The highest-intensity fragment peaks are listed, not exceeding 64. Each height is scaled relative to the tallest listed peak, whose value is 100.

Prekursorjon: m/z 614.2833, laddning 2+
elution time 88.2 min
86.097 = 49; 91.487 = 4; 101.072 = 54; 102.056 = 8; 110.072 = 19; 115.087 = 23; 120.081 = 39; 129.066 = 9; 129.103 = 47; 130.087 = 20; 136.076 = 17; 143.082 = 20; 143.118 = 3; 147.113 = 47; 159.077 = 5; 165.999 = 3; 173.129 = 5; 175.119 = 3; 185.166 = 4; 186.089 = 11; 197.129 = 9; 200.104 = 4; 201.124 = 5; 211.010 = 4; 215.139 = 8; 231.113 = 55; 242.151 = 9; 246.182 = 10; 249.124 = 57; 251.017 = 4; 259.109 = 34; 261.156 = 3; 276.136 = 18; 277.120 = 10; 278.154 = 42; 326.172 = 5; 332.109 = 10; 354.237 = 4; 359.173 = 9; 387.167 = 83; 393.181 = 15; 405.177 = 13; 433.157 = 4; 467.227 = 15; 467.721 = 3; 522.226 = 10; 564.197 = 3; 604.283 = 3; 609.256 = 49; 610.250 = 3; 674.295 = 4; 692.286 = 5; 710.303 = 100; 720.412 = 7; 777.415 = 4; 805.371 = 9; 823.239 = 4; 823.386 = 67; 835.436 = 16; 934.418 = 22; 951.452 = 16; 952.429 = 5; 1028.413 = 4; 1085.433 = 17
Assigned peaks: imm. L/I = 86.097 | imm. Q = 101.072 | a1 = 102.056 | imm. F = 120.081 | y1-H2O = 129.103 | y1-NH3 = 130.087 | y1 = 147.113 | internal-LT-H2O = 197.129 | internal-LT = 215.139 | internal-QL = 242.151 | a2 = 249.124 | b2-H2O = 259.109 | internal-FQ = 276.136 | b2 = 277.120 | y2 = 278.154 | internal-SED = 332.109 | b3-H2O = 387.167 | y3 = 393.181 | b3 = 405.177 | internal-TSED = 433.157 | y8-H2O(2+) = 467.227 | y4 = 522.226 | y5 = 609.256 | y6 = 710.303 | y7-H2O = 805.371 | y7 = 823.386 | y8-NH3 = 934.418 | y8 = 951.452
Possible sequences:
1) EFQLTSEDMK, probability 0.99
Calculated mass: 1226.5489 Da
Precursor mass error: +2.6 ppm
Explained intensity: 74%
From protein: Estradiol 17 beta-dehydrogenase 5 (Akr1c6, P70694)
Protein positions: 285-294
Species: Mus musculus
Precursor neutral mass: 1226.552 Da

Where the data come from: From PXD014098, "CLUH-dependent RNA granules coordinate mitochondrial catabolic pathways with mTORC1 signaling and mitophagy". Organism: Mus musculus. Recorded for this sample: material: primary hepatocytes; genotype: liver-specific Cluh knockout. Digest: trypsin. The instrument was Q Exactive, and the fragmentation method was HCD.